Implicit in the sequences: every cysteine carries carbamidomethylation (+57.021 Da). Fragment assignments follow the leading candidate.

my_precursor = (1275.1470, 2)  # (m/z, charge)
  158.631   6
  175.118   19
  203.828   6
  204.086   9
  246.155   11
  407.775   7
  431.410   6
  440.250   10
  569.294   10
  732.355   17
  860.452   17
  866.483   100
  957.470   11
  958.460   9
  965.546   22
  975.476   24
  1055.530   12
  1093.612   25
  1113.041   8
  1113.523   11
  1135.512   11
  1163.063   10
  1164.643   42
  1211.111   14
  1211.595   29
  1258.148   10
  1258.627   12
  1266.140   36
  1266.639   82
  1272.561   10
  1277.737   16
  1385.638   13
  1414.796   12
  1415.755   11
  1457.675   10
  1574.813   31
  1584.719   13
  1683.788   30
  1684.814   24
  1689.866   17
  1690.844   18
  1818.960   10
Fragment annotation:
175.12 → y1+ +R
246.16 → y2+ +A
866.48 → y8+
965.55 → y9+ +V
1093.61 → y10+ +Q
1164.64 → y11+ +A
1277.74 → y12+ +L
1414.80 → y13+ +H
1574.81 → y14+ +C
1689.87 → y15+ +D
1055.53 → y18++ +EYK
1113.04 → y19++ +D
1211.11 → y21++ +PV
440.25 → b4+
569.29 → b5+ +E
732.36 → b6+ +Y
860.45 → b7+ +K
975.48 → b8+ +D
1135.51 → b9+ +C
1272.56 → b10+ +H
1385.64 → b11+ +L
1584.72 → b13+ +AQ
1683.79 → b14+ +V
957.47 → b8-H2O+
958.46 → b8-NH3+
1266.14 → p-H2O++
1266.64 → p-NH3++
Putative IDs:
#1 KPVDEYKDCHLAQVPSHTVVAR | 99%
PTMs: only the fixed ones; Chemical formula: C111H177N33O34S; Calculated mass: 2548.2856 Da; From protein: Serotransferrin (TF, P02787); Taxon: Homo sapiens; Neutral mass: 2548.279 Da

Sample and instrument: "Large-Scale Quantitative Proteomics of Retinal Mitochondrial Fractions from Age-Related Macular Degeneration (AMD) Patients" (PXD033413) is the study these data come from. In terms of species, the sample is from Homo sapiens. Conditions of this sample: material: retinal pigment epithelium, organelle-enriched fraction; clinical group: early AMD (Minnesota Grading System stage 2). Proteins were proteolysed with trypsin. Instrument | Orbitrap Fusion Lumos.